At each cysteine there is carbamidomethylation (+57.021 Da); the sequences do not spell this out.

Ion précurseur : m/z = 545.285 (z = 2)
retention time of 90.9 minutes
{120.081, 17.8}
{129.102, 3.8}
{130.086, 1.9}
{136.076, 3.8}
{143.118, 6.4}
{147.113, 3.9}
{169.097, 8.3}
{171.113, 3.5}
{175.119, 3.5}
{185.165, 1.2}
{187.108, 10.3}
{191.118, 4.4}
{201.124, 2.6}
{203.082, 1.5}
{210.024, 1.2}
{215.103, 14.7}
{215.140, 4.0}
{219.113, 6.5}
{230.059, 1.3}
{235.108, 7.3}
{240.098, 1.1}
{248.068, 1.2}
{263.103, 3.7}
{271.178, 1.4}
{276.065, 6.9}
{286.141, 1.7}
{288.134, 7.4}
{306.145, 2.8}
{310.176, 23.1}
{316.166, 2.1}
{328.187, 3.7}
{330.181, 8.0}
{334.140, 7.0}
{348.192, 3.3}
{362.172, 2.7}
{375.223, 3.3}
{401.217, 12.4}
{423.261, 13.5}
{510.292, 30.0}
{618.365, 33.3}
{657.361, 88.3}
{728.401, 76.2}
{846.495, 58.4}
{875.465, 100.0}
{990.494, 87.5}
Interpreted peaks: 147.113 [y1 +K] | 310.176 [y2 +Y] | 423.261 [y3 +L] | 510.292 [y4 +S] | 657.361 [y5 +F] | 728.401 [y6 +A] | 875.465 [y7 +F] | 990.494 [y8 +D] | 215.103 [b2 +VD] | 362.172 [b3 +F] | 129.102 [y1-18] | 130.086 [y1-17] | 187.108 [a2] | 191.118 [FA-28 internal] | 201.124 [SL internal] | 219.113 [FA internal] | 235.108 [FS internal] | 263.103 [DF internal] | 288.134 [AFS-18 internal] | 306.145 [AFS internal] | 330.181 [FSL-18 internal] | 334.140 [DFA internal] | 348.192 [FSL internal] | 120.081 [immonium F] | 136.076 [immonium Y]
Matches:
1) VDFAFSLYK (prob. 99%)
Modified residues: none
Formula: C54H76N10O14
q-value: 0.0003
Neutral mass: 1088.555 Da
Stretches of unproven order: none

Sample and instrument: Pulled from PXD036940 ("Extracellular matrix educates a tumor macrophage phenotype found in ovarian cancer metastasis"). Taxonomy: Homo sapiens. Conditions of this sample: clinical group: ovarian cancer metastasis; extract: ECM enrichment, urea solubilization, trypsin digest. Enzymatic digestion was performed using trypsin. Measurements were performed with Q Exactive as the instrument.